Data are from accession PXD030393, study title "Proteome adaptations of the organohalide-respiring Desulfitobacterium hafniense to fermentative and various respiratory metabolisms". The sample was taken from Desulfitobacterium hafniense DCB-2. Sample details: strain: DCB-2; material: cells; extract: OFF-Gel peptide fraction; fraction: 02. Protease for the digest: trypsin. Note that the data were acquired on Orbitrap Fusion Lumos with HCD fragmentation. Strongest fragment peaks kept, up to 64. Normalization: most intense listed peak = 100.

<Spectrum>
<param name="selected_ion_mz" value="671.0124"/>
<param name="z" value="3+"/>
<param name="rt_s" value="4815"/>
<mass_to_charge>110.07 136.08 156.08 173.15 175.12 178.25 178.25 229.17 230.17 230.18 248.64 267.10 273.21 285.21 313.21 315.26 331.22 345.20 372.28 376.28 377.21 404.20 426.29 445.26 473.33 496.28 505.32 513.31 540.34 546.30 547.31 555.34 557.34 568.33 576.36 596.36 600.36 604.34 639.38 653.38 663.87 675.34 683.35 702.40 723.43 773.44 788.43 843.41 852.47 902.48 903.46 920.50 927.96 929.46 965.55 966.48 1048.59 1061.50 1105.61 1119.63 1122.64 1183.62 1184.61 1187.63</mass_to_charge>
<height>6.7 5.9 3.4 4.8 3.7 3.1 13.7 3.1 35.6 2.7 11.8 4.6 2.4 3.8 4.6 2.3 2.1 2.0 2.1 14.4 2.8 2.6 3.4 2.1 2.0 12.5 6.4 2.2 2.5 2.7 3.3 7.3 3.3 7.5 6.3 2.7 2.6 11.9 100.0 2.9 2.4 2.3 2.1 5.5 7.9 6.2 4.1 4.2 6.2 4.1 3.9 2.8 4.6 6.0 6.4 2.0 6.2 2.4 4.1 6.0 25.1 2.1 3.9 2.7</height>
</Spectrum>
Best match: [TMT6plex]-M[Oxidation]AVGYNNIDIEAATQR, probability 90%
Elemental formula: C82[13C]4H140N23[15N]O29S
Calculated monoisotopic mass: 2010.0043 Da
From protein: Glyoxylate/hydroxypyruvate reductase B (Dhaf_2820, B8FXC5)
Residues: 81-96
Taxon: Desulfitobacterium hafniense
Specificity: one end was not made by the enzyme
Order taken from the database: A2-V3, Y5-I8, A12-Q15
Explained peaks: 230.17 -> intact tag | 604.34 -> b(4) | 136.08 -> imm. Y | 788.43 -> y(7) | 903.46 -> y(8) | 175.12 -> y(1) | 547.31 -> b(3) | 377.21 -> b(1) | 546.30 -> y(5) | 540.34 -> b(4)-CH4SO | 675.34 -> y(6)